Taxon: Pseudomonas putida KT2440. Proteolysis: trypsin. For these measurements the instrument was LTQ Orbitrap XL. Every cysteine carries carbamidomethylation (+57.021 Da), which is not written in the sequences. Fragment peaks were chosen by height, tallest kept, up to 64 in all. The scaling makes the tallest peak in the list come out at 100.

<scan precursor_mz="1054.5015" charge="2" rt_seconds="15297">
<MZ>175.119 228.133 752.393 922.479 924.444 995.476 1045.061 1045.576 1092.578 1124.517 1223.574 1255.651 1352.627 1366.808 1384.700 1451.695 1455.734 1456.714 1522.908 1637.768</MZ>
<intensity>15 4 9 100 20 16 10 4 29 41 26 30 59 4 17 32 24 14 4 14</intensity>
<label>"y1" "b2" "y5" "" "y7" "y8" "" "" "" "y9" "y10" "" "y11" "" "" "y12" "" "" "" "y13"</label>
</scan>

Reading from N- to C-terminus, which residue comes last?
Residue: arginine (R).

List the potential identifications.
LNQDWVEVEAGDFMWLR (high, 99%)

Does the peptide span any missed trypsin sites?
No, none.

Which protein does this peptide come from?
S-ureidoglycine aminohydrolase (allE, Q88H35), residues 227 to 243.

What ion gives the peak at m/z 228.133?
What appears at m/z 228.133 is b2, namely the first 2 residues (LN), charge 1+.

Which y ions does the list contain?
y1, y5, y7, y8, y9, y10, y11, y12 and y13.